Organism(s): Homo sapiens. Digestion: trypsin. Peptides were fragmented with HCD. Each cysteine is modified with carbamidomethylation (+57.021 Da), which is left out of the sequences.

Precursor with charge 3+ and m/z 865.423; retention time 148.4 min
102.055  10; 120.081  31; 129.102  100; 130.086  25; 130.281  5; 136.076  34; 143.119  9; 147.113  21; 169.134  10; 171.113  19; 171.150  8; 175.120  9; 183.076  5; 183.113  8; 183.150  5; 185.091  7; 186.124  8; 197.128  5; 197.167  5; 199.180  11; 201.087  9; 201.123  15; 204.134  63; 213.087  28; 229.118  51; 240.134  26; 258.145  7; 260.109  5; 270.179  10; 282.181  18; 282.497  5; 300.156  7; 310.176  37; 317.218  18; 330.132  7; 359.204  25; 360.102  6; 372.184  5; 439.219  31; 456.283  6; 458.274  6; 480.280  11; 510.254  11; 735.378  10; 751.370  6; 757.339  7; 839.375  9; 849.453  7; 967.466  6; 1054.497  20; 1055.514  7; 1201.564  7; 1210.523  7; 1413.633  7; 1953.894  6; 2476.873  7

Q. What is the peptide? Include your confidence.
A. (pyro)-QVVEAEKVVESPDFSKDEDYLGK 0.99

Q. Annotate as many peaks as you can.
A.
  147.11 y1
  204.13 y2
  317.22 y3
  480.28 y4
  839.38 y7
  967.47 y8
  1054.50 y9
  1201.56 y10
  1413.63 y12
  310.18 b3
  439.22 b4
  510.25 b5
  129.10 y1-18
  130.09 y1-17
  186.12 y2-18
  183.11 a2
  282.18 a3
  143.12 LG-28 internal
  171.11 LG internal
  183.08 EA-18 internal
  185.09 SP internal
  201.09 EA internal
  201.12 VE-28 internal
  213.09 PD internal
  229.12 VE internal
  240.13 EK-18 internal
  258.15 EK internal
  300.16 VEA internal
  360.10 DED internal
  456.28 EKVV internal
  102.06 immonium E
  120.08 immonium F
  136.08 immonium Y